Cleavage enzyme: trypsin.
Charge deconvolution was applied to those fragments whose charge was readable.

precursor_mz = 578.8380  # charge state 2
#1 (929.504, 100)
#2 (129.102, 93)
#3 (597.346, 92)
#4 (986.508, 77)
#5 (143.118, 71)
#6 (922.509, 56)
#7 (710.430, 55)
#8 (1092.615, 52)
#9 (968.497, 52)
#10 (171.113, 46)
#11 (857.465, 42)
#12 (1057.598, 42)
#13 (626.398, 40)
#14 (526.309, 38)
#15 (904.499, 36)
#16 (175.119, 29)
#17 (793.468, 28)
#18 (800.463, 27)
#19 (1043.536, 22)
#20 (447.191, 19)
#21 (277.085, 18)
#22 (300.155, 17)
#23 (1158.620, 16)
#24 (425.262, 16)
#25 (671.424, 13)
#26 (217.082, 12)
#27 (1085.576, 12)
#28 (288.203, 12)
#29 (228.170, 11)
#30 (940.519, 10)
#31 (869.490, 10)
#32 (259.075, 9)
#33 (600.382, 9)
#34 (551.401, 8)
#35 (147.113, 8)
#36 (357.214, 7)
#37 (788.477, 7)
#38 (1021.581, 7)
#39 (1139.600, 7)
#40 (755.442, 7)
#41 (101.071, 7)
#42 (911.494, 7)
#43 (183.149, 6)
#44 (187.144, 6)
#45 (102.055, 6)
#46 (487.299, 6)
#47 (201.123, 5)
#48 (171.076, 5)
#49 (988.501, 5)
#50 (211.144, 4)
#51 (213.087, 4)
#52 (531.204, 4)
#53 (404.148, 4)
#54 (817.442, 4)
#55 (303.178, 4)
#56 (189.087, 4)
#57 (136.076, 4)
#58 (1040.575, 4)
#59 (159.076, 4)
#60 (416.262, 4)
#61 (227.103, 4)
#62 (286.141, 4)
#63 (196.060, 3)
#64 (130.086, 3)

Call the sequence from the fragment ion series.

The 2+ precursor at m/z 578.8380 corresponds to a neutral mass of 1155.661 Da.

y ladder as read from the C-terminus, with water plus a proton (19.018) as the base:
y1 175.119: +156.101 = R
y(n) 487.299: +312.180 = a gap of unknown composition
y(n) 600.382: +113.083 = L/I
y(n) 671.424: +71.042 = A
y(n) 800.463: +129.039 = E
y(n) 929.504: +129.041 = E
y(n) 1057.598: +128.094 = K
From the final y ion to the full peptide (MH+): 99.07 = V

Reading from the N-terminal end, the b series starts at a proton (1.007):
b2 228.170: +227.163 = a gap (could be K + V, in either order)
b3 357.214: +129.044 = E

What the steps support is VKEEAL[312.180 Da]R; they leave the rest open. Mass does not tell L from I, so L stands for either.

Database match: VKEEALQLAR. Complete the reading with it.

312.180 Da is QLA, whose residues add up to 312.180.
The peptide's calculated mass is 1155.661 Da.

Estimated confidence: 0.99
Interpreted peaks: Q immonium at 101.071 | E immonium at 102.055 | y1 at 175.119 | b2-17 at 211.144 | b2 at 228.170 | b3 at 357.214 | y4 at 487.299 | y5 at 600.382 | y6 at 671.424 | y7 at 800.463 | y8-18 at 911.494 | y8 at 929.504 | y9-17 at 1040.575 | y9 at 1057.598